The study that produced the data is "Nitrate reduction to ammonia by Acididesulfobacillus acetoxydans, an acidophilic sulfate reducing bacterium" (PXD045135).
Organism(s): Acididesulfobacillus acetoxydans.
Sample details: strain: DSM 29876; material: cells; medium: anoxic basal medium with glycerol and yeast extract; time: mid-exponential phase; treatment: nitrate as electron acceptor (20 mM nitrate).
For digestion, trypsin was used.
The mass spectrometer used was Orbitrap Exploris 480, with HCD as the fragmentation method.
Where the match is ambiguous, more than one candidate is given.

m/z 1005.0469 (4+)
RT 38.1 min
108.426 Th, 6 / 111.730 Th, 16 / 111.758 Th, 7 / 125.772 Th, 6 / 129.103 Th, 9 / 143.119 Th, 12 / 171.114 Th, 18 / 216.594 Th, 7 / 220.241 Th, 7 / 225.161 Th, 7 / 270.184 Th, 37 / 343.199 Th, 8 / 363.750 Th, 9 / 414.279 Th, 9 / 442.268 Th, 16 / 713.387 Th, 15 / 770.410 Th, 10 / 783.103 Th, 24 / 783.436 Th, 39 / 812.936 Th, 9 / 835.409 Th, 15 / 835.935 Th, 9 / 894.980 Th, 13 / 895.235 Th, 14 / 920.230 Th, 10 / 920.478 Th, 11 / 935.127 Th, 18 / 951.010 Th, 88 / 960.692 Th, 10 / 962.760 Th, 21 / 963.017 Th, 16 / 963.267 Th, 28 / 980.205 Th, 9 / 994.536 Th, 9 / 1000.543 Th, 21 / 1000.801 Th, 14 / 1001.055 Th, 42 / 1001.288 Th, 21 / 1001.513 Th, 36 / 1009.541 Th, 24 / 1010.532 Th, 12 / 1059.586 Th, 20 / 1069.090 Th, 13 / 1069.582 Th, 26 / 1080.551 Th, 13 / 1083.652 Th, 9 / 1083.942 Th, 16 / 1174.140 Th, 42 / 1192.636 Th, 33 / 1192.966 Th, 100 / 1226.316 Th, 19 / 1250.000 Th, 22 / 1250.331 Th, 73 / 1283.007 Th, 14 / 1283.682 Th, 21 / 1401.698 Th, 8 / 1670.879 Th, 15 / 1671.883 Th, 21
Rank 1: GLVATPDDVRETVFGLPLHVPPLRGGKDFLGEQPYAR (probable)
Mods: none | Bond coverage: 8 of 36 | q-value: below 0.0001 | Protein match: Glycerol-3-phosphate dehydrogenase (DEACI_1302, A0A8S0W7E1) | Location: 302-338 | Species: Acididesulfobacillus acetoxydans | Observed mass: 4016.158 Da
Fragment ions: 1080.551 y_9, 951.010 y_17++, 1000.543 y_18++ +V, 1174.140 y_21++ +PLH, 783.103 y_21+++, 1192.636 y_32+++, 1226.316 y_33+++ +T, 1250.000 y_34+++ +A, 1283.007 y_35+++ +V, 171.114 b_2 +GL, 270.184 b_3 +V, 442.268 b_5 +AT, 1670.879 b_16, 835.935 b_16++, 1009.541 b_19++ +PLH, 143.119 a_2, 783.436 y_21+++ isotope, 1192.966 y_32+++ isotope, 1250.331 y_34+++ isotope, 1671.883 b_16 isotope